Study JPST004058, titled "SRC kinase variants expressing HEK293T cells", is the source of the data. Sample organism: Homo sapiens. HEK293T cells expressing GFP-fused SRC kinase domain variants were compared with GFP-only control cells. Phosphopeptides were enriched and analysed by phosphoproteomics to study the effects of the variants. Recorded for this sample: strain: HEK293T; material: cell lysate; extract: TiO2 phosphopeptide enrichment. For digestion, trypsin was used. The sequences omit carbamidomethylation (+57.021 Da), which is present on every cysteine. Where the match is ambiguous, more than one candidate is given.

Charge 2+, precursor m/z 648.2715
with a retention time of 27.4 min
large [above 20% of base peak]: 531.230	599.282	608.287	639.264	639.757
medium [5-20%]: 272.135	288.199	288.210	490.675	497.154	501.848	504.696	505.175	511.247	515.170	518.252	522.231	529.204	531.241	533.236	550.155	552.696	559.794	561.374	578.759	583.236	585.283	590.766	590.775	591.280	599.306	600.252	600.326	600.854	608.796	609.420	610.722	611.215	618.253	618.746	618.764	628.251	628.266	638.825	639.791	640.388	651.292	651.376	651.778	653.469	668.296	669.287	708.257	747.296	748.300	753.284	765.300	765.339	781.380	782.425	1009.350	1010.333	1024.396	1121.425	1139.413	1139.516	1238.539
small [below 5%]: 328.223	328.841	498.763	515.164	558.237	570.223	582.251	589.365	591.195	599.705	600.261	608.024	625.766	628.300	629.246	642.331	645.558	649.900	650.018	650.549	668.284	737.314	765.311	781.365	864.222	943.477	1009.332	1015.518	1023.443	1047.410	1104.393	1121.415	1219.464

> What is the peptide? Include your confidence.
* RDY[Phospho]LHY[Phospho]IR (confidence 99%)

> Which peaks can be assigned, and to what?
p-H3PO4^2 at 599.282, p-NH3^2 at 639.757, p-H2O^2 at 639.264, y3 at 531.230, b4 at 628.251, y4 at 668.296, y5 at 781.380, y7 at 1139.413, y2 at 288.199, y6 at 1024.396, b7-NH3^2 at 552.696, b2 at 272.135, b4-NH3 at 611.215, b7 at 1121.425, b3-H2O at 497.154, b5-H2O at 747.296, a4 at 600.252, b5 at 765.311, b7-NH3 at 1104.393, y7^2 at 570.223, b3 at 515.164, a5 at 737.314

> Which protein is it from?
Small ribosomal subunit protein uS17 (RPS11, P62280), residues 90 to 97.

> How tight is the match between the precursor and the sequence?
The m/z should be 648.2703 in theory, so the error is +1.8 ppm.

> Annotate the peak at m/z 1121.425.
The ion b7 gives the peak at m/z 1121.425; it corresponds to the first 7 residues (RDYLHYI), charge 1+.